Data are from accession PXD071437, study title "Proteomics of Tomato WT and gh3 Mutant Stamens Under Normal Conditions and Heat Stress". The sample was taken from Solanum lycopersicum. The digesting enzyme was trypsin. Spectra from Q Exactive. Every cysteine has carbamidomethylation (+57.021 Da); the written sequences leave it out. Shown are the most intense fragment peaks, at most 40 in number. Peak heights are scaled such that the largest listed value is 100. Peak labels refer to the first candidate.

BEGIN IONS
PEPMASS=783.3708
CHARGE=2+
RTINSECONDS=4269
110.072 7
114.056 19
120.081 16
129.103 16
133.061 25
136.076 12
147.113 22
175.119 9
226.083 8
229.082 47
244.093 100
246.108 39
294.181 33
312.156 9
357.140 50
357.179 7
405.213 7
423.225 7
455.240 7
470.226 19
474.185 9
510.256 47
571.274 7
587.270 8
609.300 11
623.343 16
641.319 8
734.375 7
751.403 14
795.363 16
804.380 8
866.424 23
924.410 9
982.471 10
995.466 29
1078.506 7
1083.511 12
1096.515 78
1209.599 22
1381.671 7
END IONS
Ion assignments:
* 147.113 = y1 +K
* 294.181 = y2 +F
* 423.225 = y3 +E
* 510.256 = y4 +S
* 623.343 = y5 +I
* 751.403 = y6 +Q
* 866.424 = y7 +D
* 995.466 = y8 +E
* 1096.515 = y9 +T
* 1209.599 = y10 +L
* 114.056 = b1 +[Acetyl]-A
* 229.082 = b2 +D
* 357.140 = b3 +Q
* 470.226 = b4 +L
* 571.274 = b5 +T
* 129.103 = y1-H2O
* 405.213 = y3-H2O
* 734.375 = y6-NH3
* 1078.506 = y9-H2O
* 244.093 = internal-DQ
* 357.179 = internal-DQL
* 474.185 = internal-TEDQ
* 120.081 = imm(F)
Candidate: [Acetyl]-ADQLTEDQISEFK (near certain)
Error: +0.9 ppm; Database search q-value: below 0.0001; From protein: Calmodulin 1 (CaM1, A0A3Q7E957); Residues: 2-14; Precursor neutral mass: 1564.727 Da
Probably co-isolated: AFVHWYVGEGM[Oxidation]EEGEFSEAR/3 at m/z 782.68, with y1 175.119, b4 455.240, y5 609.300, b5 641.319, y7 795.363, b6 804.380, y8 924.410